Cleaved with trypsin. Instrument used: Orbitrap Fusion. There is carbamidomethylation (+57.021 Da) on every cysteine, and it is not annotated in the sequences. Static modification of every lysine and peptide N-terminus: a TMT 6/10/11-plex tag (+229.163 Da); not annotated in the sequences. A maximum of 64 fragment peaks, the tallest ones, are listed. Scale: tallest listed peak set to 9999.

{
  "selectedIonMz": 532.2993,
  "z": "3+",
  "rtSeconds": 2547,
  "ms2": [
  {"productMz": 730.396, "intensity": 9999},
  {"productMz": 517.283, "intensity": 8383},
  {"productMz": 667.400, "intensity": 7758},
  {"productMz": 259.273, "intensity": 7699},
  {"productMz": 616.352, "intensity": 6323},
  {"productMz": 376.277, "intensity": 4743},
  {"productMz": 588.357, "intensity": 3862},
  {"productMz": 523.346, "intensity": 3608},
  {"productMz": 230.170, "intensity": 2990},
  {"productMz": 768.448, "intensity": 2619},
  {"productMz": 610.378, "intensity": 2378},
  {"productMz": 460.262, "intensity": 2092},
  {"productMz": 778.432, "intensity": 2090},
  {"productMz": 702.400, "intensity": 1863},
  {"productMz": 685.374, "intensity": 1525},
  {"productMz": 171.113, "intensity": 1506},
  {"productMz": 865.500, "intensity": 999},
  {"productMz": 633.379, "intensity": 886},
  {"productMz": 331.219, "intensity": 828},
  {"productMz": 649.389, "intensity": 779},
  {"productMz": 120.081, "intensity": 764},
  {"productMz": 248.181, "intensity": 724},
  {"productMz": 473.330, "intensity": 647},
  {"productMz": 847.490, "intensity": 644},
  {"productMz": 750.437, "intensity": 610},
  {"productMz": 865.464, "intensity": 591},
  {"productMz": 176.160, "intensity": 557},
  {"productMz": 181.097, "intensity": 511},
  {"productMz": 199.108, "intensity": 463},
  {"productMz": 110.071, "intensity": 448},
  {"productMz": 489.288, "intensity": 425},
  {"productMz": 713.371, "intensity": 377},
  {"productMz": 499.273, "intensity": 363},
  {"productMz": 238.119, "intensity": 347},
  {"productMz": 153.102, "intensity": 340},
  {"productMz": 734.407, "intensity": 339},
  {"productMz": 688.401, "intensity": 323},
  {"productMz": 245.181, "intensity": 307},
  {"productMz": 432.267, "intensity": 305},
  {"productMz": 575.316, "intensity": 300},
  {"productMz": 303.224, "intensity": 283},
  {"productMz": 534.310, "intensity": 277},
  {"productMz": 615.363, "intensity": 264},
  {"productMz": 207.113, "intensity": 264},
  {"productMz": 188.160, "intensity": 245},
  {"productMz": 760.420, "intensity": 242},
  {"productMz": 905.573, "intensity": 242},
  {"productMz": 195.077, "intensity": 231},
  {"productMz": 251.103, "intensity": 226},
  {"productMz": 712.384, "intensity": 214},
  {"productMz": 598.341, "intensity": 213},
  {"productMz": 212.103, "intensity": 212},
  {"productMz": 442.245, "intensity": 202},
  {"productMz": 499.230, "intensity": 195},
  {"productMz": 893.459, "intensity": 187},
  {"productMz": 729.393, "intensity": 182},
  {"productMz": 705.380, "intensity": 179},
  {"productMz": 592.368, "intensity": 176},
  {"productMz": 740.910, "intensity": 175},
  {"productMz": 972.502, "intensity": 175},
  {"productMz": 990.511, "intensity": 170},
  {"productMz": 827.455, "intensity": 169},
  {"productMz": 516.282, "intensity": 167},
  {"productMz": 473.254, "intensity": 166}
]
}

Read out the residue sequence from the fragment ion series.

Neutral precursor mass: 1593.876 Da, from m/z 532.2993 at charge 3+.

y series, reading in from the C-terminus, initial value water plus a proton (19.018):
y1 376.277: +357.259 = K(+229.16)
y2 523.346: +147.069 = F
y3 610.378: +87.032 = S
y4 667.400: +57.022 = G
y5 768.448: +101.048 = T
y6 865.500: +97.052 = P
From the last y ion to the whole peptide (MH+): 729.38 = an unread stretch

b-ion series, N-terminus onward, starting at 1.007 (a proton):
b1 331.219: +330.212 = T with the terminal +229.16
b2 460.262: +129.043 = E
b3 517.283: +57.021 = G
b4 616.352: +99.069 = V
b5 730.396: +114.044 = N
b6 827.455: +97.059 = P

The assignment is TEGVNPTGSFK, and calculation gives its mass as 1593.877 Da.

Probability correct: 0.99
Ions assigned: 730.396 (b5); 517.283 (b3); 667.400 (y4); 616.352 (b4); 376.277 (y1); 588.357 (a4); 523.346 (y2); 230.170 (cleaved tag); 768.448 (y5); 610.378 (y3); 460.262 (b2); 702.400 (a5); 171.113 (internal PT-28); 865.500 (y6); 331.219 (b1); 649.389 (y4-18); 120.081 (imm F); 847.490 (y6-18); 750.437 (y5-18); 181.097 (internal PT-18); 199.108 (internal PT); 489.288 (a3); 713.371 (b5-17); 499.273 (b3-18); 432.267 (a2); 303.224 (a1); 712.384 (b5-18); 598.341 (b4-18); 212.103 (internal NP); 592.368 (y3-18); 827.455 (b6)